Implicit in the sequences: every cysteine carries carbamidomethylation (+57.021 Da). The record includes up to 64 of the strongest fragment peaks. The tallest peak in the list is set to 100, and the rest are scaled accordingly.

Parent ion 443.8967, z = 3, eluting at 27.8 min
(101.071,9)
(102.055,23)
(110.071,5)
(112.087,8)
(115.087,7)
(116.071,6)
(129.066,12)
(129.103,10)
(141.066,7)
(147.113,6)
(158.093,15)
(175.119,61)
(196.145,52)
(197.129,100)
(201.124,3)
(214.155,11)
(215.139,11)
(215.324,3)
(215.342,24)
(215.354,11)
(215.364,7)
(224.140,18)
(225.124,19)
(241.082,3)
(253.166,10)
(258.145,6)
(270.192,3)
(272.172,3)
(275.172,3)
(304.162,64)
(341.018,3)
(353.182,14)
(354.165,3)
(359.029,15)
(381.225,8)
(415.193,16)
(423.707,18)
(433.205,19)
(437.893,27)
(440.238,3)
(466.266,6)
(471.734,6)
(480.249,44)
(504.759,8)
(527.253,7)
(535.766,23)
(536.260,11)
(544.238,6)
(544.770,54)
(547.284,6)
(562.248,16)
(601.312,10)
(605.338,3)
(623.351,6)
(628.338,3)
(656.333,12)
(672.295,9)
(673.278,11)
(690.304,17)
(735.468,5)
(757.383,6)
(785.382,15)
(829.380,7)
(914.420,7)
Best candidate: QLELRQEEER (prob. 0.99)
Mods: none
Molecular formula: C54H92N18O21
Error: -0.1 ppm
Matched intensity: 60%
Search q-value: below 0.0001
Protein's organism: Homo sapiens
Residues the ladder does not order: none
Assigned peaks: 304.162 is y2; 175.119 is y1; 544.770 is y8²⁺; 480.249 is y7²⁺; 437.893 is p-H2O³⁺; 535.766 is y8-H2O²⁺; 102.055 is Imm-E; 433.205 is y3; 225.124 is b2-NH3; 423.707 is y6²⁺; 224.140 is b2-H2O; 690.304 is y5; 562.248 is y4; 415.193 is y3-H2O; 158.093 is y1-NH3; 353.182 is b3-H2O; 673.278 is y5-NH3; 536.260 is y8-NH3²⁺; 214.155 is a2; 601.312 is y9²⁺; 672.295 is y5-H2O; 101.071 is a1; 112.087 is Imm-R-NH3; 504.759 is b8-H2O²⁺; 829.380 is y6-NH3; 471.734 is y7-NH3²⁺; 623.351 is b5-NH3; 544.238 is y4-H2O; 466.266 is b4-H2O; 270.192 is internal-LR; 440.238 is b7-H2O²⁺; 354.165 is b3-NH3

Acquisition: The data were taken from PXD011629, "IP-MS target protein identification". Conditions of this sample: material: SDS-PAGE gel band of immunoprecipitate; treatment: immunoprecipitation with monoclonal antibody; extract: antibody pull-down, in-gel digest. The protein sample was treated with trypsin for digestion. Method used for fragmentation: HCD.